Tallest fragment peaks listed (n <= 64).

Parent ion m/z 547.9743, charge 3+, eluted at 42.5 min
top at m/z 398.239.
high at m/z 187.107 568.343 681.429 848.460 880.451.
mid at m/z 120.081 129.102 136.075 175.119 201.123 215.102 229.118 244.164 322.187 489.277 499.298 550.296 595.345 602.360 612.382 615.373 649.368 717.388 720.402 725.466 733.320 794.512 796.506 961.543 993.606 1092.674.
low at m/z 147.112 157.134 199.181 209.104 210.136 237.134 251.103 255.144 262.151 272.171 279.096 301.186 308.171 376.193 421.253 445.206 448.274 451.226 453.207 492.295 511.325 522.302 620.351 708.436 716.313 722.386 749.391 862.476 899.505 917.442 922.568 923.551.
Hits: {"KC[Carbamidomethyl]PFEAIAIINLPR": "99%"}
PTMs: carbamidomethylation on C2 | Theoretical neutral mass: 1640.9072 Da | Mass error: -3.7 ppm | Cleavages seen: 6 of 13 | From protein: Putative ATP-binding cassette sub-family E member 1 (TGGT1_216790, A0A125YMA0) | Protein's organism: Toxoplasma gondii | Measured neutral mass: 1640.901 Da | Order not fixed by the main ion series: K1-I7, N11-L12
Peak annotations:
120.081  F immonium
175.119  y1
255.144  y2-NH3
272.171  y2
499.298  y4
612.382  y5
708.436  y6-NH3
725.466  y6
796.506  y7
Further peaks fit a co-eluting peptide: VELAHVAQLIGLPGPK/3 at m/z 547.99, with y1 147.112, b2 229.118, y2 244.164, y3 301.186, y4 398.239, y5 511.325, b5 550.296, y6 568.343, b6 649.368, y7 681.429, b7 720.402, y8 794.512, b8 848.460, y9 922.568, b9 961.543, y10 993.606, y11 1092.674

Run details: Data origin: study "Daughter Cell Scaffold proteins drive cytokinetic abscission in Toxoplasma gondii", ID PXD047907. Biological source: Toxoplasma gondii GT1. Sample details: material: tachyzoites. Digested with trypsin. The data come from Q Exactive.